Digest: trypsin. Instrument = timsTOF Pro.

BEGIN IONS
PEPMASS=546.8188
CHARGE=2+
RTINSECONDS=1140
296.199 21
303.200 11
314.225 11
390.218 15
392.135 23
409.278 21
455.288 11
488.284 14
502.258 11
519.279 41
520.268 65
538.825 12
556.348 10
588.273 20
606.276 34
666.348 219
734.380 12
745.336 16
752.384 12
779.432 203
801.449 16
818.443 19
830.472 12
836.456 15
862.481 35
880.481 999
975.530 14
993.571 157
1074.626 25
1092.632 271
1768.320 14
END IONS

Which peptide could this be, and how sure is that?
VITLFDEKK
Est. probability: 99%

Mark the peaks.
| m/z | ion |
|---|---|
| 296.199 | b3-H2O |
| 390.218 | y6++ |
| 409.278 | b4-H2O |
| 488.284 | y8-H2O++ |
| 502.258 | y4-NH3 |
| 519.279 | y4 |
| 556.348 | b5-H2O |
| 666.348 | y5 |
| 779.432 | y6 |
| 880.481 | y7 |
| 993.571 | y8 |
| 1092.632 | precursor |

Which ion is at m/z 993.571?
m/z 993.571 is assigned as y8, that is, the last 8 residues (ITLFDEKK), charge 1+.

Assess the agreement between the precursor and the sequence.
By calculation the m/z is 546.8186, which means an error of +0.4 ppm.